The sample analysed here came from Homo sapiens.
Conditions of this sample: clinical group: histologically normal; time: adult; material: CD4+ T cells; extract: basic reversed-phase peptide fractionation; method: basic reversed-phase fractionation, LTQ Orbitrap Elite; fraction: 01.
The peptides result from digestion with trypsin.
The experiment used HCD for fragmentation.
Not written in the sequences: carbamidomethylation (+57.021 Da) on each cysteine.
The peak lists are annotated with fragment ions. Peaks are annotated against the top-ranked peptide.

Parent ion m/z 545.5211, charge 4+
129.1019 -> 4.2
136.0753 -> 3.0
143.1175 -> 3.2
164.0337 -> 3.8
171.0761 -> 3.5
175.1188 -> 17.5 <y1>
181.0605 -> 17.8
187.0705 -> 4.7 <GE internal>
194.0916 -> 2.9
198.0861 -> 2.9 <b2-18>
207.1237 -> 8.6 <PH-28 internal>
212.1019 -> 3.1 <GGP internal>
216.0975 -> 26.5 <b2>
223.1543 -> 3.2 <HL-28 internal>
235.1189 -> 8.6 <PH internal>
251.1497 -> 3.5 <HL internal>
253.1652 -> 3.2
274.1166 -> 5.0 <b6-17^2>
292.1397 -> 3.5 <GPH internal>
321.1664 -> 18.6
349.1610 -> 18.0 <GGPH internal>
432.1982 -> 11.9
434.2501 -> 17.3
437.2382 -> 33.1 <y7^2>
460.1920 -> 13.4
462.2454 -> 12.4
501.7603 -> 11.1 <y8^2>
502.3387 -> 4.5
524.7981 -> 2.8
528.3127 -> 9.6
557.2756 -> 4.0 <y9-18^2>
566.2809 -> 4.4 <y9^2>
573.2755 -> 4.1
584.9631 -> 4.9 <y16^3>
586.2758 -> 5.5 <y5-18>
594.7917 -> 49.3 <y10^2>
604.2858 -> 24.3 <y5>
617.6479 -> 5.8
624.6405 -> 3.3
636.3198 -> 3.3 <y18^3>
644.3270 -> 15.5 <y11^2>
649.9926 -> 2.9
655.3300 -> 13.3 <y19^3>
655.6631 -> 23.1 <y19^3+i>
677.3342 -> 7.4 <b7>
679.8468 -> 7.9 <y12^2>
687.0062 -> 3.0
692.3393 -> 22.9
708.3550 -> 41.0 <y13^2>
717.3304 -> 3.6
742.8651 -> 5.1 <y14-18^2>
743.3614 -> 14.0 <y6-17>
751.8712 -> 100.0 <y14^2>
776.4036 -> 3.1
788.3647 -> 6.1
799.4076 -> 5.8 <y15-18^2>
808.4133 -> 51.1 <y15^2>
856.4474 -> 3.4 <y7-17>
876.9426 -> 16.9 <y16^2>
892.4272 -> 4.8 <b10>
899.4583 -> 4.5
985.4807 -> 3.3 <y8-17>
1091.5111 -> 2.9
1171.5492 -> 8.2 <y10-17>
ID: SQGGPHLSGAVGEEIRPSMNR
Probability: 99%
Also possible: none close
Modified residues: none | Chemical formula: C89H147N31O31S | Theoretical neutral mass: 2178.0600 Da | Precursor error: -2.2 ppm | Share of listed intensity explained: 74% | Protein match: GRB2-related adapter protein 2 (GRAP2, O75791) | Location: 164-184 | Taxon: Homo sapiens | Stretches of unproven order: S1-Q2, G4-P5, I15-R16, P17-N20